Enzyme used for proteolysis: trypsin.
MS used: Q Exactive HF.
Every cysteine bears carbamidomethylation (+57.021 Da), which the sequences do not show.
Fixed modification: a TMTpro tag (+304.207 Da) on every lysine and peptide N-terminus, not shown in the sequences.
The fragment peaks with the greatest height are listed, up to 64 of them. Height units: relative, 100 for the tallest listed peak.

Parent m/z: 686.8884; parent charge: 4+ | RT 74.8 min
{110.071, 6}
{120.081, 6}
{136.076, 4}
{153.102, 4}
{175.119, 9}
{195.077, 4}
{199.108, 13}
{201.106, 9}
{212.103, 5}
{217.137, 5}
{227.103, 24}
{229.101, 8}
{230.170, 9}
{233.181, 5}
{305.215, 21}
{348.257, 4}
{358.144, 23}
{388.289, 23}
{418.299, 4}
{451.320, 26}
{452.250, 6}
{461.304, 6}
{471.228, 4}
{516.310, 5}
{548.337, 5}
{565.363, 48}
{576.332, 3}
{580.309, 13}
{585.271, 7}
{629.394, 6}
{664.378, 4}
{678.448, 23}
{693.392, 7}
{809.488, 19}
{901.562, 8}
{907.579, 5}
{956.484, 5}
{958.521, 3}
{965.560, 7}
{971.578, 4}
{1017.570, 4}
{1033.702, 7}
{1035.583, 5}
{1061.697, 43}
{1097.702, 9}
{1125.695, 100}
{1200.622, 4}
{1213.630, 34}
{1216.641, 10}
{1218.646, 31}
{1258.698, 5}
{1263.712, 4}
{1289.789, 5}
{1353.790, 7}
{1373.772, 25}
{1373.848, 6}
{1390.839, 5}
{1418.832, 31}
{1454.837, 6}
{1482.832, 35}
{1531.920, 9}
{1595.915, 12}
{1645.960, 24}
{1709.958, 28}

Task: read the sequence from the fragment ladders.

The precursor ion at m/z 686.8884 carries charge 4+, so its neutral mass is 2743.524 Da.

y series | from C-terminus | start H2O + H+ (19.018):
y1 451.320: +432.302 = K(+304.21)
y2 565.363: +114.043 = N
y3 678.448: +113.085 = L/I
y4 809.488: +131.040 = M
y6 1035.583: +226.095 = a gap that may be E + P (this step gives no order)
Mass difference, last y ion to MH+: 1708.95 = a gap that this step does not resolve

b series from the N-terminal end, starting value H+ (1.007):
b1 452.250: +451.243 = M(+15.99) with the terminal +304.21
b2 580.309: +128.059 = Q
b3 693.392: +113.083 = L/I
b4 1125.695: +432.303 = K(+304.21)
b6 1353.790: +228.095 = a gap that may be D + L/I, or E + V, or M + P, or N + N (this step gives no order)
b7 1482.832: +129.042 = E
b8 1595.915: +113.083 = L/I
b9 1709.958: +114.043 = N

That gives M(+15.99)QLK(228.095 Da)ELN(226.095 Da)MLNK; these steps do not settle the rest. L is written for L/I.

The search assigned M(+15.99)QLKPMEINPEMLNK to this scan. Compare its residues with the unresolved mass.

228.095: PM, 228.093 by calculation
226.095: PE, 226.095 by calculation
The peptide's calculated mass is 2743.526 Da.

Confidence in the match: 99%
Matched peaks: intact tag at 305.215; int(PME) at 358.144; y1+ at 451.320; b1+ at 452.250; int(PMEI) at 471.228; b2-CH4SO+ at 516.310; y2-NH3+ at 548.337; y2+ at 565.363; b2+ at 580.309; int(PMEIN) at 585.271; b3-CH4SO+ at 629.394; y3+ at 678.448; b3+ at 693.392; y4+ at 809.488; y6-H2O+ at 1017.570; y6+ at 1035.583; b4-CH4SO+ at 1061.697; a4+ at 1097.702; b4+ at 1125.695; b6-CH4SO+ at 1289.789; b6+ at 1353.790; b7-CH4SO+ at 1418.832; a7+ at 1454.837; b7+ at 1482.832; b8-CH4SO+ at 1531.920; b8+ at 1595.915; b9-CH4SO+ at 1645.960; b9+ at 1709.958